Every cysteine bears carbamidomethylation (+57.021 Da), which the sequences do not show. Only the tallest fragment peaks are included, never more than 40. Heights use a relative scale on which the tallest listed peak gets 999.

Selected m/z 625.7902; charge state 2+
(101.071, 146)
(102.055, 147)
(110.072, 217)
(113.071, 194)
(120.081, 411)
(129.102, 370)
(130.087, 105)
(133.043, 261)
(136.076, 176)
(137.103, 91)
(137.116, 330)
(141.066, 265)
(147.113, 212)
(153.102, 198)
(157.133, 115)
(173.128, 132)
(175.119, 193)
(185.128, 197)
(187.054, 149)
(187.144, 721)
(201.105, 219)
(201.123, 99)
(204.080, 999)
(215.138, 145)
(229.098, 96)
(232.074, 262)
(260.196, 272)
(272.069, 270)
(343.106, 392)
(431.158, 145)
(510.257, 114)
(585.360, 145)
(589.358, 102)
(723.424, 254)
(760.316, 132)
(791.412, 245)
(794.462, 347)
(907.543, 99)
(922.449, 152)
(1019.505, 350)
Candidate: CAPMSDLTDLK
Probability correct: 0.99
Other candidates: none
Molecular formula: C51H87N13O19S2
Precursor error: -1.9 ppm
Share of listed intensity explained: 38%
Cleavages seen: 6 of 10
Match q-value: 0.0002
Protein match: Proliferation marker protein Ki-67 (MKI67, P46013)
Taxon: Homo sapiens
Order not shown by the fragments: C1-A2, S5-D6, L7-D9
Annotated peaks:
| m/z | ion |
|---|---|
| 204.080 | a2 |
| 129.102 | y1-H2O |
| 1019.505 | y9 |
| 260.196 | y2 |
| 232.074 | b2 |
| 133.043 | a1 |
| 791.412 | y7 |
| 147.113 | y1 |
| 922.449 | y8 |
| 431.158 | internal PMSD |
| 510.257 | y9 2+ |
| 130.087 | y1-NH3 |
| 589.358 | y5 |

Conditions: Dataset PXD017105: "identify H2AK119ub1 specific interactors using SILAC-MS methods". The sample material stems from Homo sapiens. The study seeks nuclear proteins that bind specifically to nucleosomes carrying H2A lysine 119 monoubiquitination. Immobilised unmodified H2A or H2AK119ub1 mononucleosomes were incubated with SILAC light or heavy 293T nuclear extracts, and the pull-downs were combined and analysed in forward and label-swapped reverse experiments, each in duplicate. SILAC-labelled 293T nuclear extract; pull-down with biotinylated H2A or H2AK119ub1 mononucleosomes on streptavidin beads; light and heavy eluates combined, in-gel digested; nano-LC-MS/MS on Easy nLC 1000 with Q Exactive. The sample: strain: HEK293T; material: nuclear extract pull-down; extract: mononucleosome pull-down, in-gel digest; bait: H2AK119ub1 mononucleosome and unmodified H2A mononucleosome mixed. Protease used: trypsin. Mass spectrometer: Q Exactive. Fragmentation method: HCD.